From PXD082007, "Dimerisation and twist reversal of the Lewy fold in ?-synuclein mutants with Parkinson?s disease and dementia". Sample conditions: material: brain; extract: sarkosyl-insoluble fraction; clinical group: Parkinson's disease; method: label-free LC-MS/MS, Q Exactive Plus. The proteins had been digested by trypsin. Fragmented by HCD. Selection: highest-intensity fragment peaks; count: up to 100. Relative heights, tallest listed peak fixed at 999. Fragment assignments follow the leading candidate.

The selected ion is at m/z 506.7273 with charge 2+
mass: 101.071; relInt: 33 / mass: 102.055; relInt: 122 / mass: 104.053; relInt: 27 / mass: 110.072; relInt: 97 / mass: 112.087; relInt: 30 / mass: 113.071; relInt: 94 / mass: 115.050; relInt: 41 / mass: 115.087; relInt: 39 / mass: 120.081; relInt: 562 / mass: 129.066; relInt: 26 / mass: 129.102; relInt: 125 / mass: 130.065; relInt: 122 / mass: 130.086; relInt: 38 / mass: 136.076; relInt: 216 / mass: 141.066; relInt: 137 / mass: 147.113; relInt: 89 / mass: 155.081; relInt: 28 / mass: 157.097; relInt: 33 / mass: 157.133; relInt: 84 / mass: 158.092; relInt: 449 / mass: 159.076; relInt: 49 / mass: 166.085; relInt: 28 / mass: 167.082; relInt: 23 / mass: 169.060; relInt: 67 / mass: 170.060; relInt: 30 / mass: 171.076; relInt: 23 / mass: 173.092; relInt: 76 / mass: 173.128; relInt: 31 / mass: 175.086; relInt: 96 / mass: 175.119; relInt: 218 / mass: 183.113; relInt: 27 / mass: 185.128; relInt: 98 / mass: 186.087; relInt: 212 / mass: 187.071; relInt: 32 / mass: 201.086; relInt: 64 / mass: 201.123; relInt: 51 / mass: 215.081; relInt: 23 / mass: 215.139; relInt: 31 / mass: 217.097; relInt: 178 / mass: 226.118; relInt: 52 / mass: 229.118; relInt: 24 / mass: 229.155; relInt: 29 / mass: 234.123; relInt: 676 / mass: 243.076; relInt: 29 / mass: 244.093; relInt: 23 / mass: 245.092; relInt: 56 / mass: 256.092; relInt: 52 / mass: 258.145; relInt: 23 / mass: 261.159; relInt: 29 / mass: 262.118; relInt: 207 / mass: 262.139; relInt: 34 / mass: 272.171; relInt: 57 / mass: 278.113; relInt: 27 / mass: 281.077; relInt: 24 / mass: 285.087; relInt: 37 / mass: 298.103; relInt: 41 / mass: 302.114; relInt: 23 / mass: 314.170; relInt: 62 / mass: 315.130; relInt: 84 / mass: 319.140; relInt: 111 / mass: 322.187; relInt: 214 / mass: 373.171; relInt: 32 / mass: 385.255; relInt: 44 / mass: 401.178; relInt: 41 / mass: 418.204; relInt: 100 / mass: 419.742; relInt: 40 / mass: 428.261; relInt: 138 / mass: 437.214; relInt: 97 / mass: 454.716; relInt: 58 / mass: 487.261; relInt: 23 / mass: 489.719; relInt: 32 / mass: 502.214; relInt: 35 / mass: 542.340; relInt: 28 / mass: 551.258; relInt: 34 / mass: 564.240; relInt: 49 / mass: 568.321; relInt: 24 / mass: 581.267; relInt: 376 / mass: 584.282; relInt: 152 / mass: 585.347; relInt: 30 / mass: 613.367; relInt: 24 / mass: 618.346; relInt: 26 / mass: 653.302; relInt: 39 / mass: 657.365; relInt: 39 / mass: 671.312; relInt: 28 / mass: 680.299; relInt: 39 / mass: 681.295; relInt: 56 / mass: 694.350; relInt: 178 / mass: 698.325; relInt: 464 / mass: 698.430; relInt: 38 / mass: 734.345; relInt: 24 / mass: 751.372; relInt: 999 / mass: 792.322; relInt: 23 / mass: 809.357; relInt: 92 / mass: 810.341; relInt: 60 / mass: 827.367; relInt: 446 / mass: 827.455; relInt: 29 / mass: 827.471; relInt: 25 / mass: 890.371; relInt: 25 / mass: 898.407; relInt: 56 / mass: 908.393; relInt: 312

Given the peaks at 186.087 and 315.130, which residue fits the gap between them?
Peak-to-peak difference 129.043; matches glutamate (E), residue mass 129.043.

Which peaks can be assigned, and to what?
166.085 [y1 +F], 322.187 [y2 +R], 437.214 [y3 +D], 584.282 [y4 +F], 698.325 [y5 +N], 827.367 [y6 +E], 898.407 [y7 +A], 186.087 [b2 +NA], 315.130 [b3 +E], 681.295 [y5-NH3], 809.357 [y6-H2O], 810.341 [y6-NH3], 169.060 [b2-NH3], 298.103 [b3-NH3], 158.092 [a2], 102.055 [imm E], 112.087 [imm R-NH3], 120.081 [imm F]

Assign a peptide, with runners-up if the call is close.
NAENFDRF
P(correct): 99%
Alternative assignments: -

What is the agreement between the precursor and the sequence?
By calculation the m/z is 506.7278, which means an error of -0.9 ppm.

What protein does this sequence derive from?
Isoform Beta-II of Protein kinase C beta type (PRKCB, P05771-2), residues 625 to 632.

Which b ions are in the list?
b2 and b3.